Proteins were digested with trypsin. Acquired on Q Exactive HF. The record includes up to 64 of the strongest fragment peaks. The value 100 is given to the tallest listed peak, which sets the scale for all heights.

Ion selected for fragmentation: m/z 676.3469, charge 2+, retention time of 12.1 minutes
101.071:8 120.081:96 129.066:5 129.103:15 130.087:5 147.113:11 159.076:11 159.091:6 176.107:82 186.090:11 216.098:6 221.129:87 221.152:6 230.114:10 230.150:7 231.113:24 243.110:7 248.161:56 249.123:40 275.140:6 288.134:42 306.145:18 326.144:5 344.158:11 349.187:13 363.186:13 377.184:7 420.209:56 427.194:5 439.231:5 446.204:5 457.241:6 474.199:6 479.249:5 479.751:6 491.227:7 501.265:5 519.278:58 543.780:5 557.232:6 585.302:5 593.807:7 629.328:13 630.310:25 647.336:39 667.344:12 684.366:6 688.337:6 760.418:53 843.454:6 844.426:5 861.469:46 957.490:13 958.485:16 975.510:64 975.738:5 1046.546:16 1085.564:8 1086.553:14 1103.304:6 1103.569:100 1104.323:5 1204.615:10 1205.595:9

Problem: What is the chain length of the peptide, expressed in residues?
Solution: Its length is 13 residues.

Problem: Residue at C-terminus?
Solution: K (lysine).

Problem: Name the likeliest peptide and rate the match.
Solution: FTGANTLQVGDTK
Confidence: 99%
Alternatives: none in contention

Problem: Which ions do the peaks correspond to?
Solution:
- imm Q, 101.071
- imm F, 120.081
- int GA, 129.066
- y1-H2O, 129.103
- y1-NH3, 130.087
- y1, 147.113
- int TG, 159.076
- int NT, 216.098
- a2, 221.129
- int TGA, 230.114
- y2-H2O, 230.150
- b2-H2O, 231.113
- int GAN, 243.110
- y2, 248.161
- b2, 249.123
- b3-H2O, 288.134
- b3, 306.145
- int TGAN, 344.158
- a4, 349.187
- y3, 363.186
- b4, 377.184
- y4, 420.209
- int NTLQ, 457.241
- b5-NH3, 474.199
- y9-H2O^2, 479.249
- y9-NH3^2, 479.751
- b5, 491.227
- y5-H2O, 501.265
- y5, 519.278
- y11-NH3^2, 543.780
- y12-H2O^2, 593.807
- y6-H2O, 629.328
- y6-NH3, 630.310
- y6, 647.336
- p-H2O^2, 667.344
- b7-NH3, 688.337
- y7, 760.418
- y8-H2O, 843.454
- y8, 861.469
- y9-H2O, 957.490
- y9-NH3, 958.485
- y9, 975.510
- y10, 1046.546
- y11-H2O, 1085.564
- y11-NH3, 1086.553
- y11, 1103.569
- y12, 1204.615

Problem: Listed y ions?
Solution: y1, y2, y3, y4, y5, y6, y7, y8, y9, y10, y11 and y12.

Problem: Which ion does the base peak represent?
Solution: m/z 1103.569, ion y11, the last 11 residues (GANTLQVGDTK), charge 1+.